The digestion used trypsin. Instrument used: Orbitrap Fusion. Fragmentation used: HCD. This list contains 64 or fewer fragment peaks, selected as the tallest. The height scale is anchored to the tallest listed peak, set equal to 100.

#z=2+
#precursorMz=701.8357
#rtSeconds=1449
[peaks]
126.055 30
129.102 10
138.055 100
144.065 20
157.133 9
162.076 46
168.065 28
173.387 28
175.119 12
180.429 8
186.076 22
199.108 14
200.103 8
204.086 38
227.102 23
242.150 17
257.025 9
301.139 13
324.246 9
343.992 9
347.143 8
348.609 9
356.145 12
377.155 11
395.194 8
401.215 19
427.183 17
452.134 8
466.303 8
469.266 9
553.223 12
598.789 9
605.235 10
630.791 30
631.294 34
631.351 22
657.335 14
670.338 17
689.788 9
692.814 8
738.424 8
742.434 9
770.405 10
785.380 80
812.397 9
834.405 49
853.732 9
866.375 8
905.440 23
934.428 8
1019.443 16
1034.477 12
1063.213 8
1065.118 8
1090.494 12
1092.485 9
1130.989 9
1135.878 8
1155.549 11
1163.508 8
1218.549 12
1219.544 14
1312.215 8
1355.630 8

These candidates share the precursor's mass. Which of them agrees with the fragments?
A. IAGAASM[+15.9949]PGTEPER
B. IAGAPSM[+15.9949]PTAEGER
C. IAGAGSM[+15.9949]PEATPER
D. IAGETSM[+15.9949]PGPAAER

A fits best.

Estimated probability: 0.99
Annotation: a2 (157.133), y1 (175.119), b3 (242.150), y3 (401.215), y5 (631.294), y7 (785.380), y9 (1019.443), y10 (1090.494), y12 (1218.549), y12 iso1 (1219.544)